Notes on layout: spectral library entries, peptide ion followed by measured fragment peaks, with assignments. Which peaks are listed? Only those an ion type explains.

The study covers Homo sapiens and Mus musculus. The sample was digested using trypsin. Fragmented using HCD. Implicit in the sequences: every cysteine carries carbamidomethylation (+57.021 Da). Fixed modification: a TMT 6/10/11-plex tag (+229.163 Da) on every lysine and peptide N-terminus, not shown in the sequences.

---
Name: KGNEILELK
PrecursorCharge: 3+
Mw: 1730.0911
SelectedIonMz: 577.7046
Mz: [230.170, 294.217, 376.275, 379.749, 444.270, 489.359, 500.812, 557.354, 571.699, 572.030, 587.423, 600.386, 618.400, 621.875, 678.415, 731.484, 844.565, 887.528, 1144.676, 1242.745]
intensity: [646, 42, 511, 135, 999, 312, 447, 280, 95, 110, 39, 62, 324, 414, 84, 350, 96, 87, 49, 62]
annotation: ["intact tag", "b1²⁺", "y1", "b3²⁺", "b4²⁺", "y2", "b5²⁺", "b6²⁺", "precursor-H2O³⁺", "precursor-NH3³⁺", "b1", "y3-H2O", "y3", "b7²⁺", "b8²⁺", "y4", "y5", "b4", "y8", "b7"]
P(correct): 99%

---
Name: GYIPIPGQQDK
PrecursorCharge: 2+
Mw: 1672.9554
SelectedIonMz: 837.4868
Mz: [183.149, 211.144, 230.170, 259.196, 283.139, 287.191, 376.275, 411.197, 422.259, 450.254, 491.302, 526.226, 535.343, 563.338, 619.359, 660.391, 730.389, 745.480, 773.470, 804.438, 883.482, 884.465, 901.490, 1014.572, 1111.626, 1224.710]
intensity: [60, 28, 773, 42, 67, 260, 551, 40, 516, 999, 92, 103, 331, 724, 97, 117, 28, 113, 219, 88, 40, 55, 812, 46, 250, 25]
annotation: ["internal IP-CO", "internal IP", "intact tag", "a1", "internal PGQ", "b1", "y1", "internal PGQQ", "a2", "b2", "y2", "internal PGQQD", "a3", "b3", "y3", "b4", "y4-NH3", "a5", "b5", "y5", "y6-H2O", "y6-NH3", "y6", "y7", "y8", "y9"]
P(correct): 99%